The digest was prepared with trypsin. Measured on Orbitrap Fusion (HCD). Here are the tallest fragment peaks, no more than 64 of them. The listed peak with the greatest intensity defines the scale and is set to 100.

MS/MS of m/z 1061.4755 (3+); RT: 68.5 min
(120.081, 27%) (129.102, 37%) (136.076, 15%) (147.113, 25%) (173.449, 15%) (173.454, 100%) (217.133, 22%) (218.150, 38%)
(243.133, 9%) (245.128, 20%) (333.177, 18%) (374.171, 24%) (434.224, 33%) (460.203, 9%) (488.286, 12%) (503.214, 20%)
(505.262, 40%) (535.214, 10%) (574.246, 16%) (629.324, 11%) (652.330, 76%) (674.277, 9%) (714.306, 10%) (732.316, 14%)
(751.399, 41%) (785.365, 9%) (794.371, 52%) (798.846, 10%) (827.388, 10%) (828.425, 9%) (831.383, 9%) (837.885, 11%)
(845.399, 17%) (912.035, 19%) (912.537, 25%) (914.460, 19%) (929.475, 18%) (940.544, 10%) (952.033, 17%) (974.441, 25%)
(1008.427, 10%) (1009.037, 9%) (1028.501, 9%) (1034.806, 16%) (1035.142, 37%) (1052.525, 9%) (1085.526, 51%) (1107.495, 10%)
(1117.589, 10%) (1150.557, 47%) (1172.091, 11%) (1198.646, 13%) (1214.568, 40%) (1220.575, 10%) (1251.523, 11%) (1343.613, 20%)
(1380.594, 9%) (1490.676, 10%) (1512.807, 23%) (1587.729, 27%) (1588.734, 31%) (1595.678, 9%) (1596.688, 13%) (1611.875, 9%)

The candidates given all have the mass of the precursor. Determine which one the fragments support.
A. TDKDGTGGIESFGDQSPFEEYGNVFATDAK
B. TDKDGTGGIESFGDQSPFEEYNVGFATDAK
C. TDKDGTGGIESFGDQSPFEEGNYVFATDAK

Select C (TDKDGTGGIESFGDQSPFEEGNYVFATDAK). The b and y ions that match come to 20 for A, 19 for B and 22 for C.

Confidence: 99%
Labelled peaks:
imm. F: 120.08
y1-18: 129.10
imm. Y: 136.08
y1: 147.11
internal-PF-28: 217.13
y2: 218.15
internal-IE: 243.13
internal-PF: 245.13
y3: 333.18
internal-PFE: 374.17
y4: 434.22
b4: 460.20
internal-PFEE: 503.21
y5: 505.26
y6: 652.33
internal-PFEEGN: 674.28
b8-18: 714.31
b8: 732.32
y7: 751.40
y14-18^2: 785.37
y14^2: 794.37
b9-18: 827.39
y15^2: 837.89
b9: 845.40
y8: 914.46
b10: 974.44
y9: 1028.50
y10: 1085.53
y11: 1214.57
y12: 1343.61
b14: 1380.59
y13: 1490.68
y14: 1587.73
y14 13C: 1588.73
b16: 1595.68
b16 13C: 1596.69